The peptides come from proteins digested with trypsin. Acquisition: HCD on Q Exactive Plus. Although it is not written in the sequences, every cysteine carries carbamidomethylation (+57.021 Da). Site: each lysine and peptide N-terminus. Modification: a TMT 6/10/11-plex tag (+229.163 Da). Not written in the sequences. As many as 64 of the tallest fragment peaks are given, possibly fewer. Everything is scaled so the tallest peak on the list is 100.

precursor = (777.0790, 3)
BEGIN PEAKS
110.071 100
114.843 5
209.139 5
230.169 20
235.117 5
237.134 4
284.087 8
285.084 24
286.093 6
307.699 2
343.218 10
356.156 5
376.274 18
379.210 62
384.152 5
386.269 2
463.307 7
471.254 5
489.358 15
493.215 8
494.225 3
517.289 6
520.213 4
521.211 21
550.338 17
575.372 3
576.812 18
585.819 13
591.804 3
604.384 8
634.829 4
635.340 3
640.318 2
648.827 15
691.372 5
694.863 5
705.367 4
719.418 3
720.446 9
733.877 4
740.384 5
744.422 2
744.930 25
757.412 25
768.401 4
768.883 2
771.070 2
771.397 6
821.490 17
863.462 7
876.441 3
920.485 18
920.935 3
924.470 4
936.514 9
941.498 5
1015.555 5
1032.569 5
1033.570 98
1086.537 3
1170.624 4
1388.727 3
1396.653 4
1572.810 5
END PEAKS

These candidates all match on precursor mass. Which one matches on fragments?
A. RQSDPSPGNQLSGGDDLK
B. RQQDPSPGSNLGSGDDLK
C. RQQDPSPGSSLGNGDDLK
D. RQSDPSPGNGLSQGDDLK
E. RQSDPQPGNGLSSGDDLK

Candidate B, RQQDPSPGSNLGSGDDLK. The b and y ions that match come to 11 for A, 21 for B, 14 for C, 6 for D and 12 for E.

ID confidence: 0.99
Fragment matches: 230.17 intact tag; 356.16 int PGSN; 376.27 y1; 379.21 b4 2+; 386.27 b1; 471.25 b6 2+; 489.36 y2; 517.29 y8 2+; 591.80 b9 2+; 604.38 y3; 640.32 b10-NH3 2+; 648.83 b10 2+; 694.86 y12 2+; 705.37 b11 2+; 719.42 y4; 733.88 b12 2+; 740.38 b4-NH3; 757.41 b4; 768.88 b13-NH3 2+; 771.07 prec-H2O 3+; 771.40 prec-NH3 3+; 863.46 y6; 920.49 y7; 920.94 b16 2+; 924.47 b6-NH3; 941.50 b6; 1015.56 y8-H2O; 1033.57 y8; 1388.73 y12; 1572.81 y14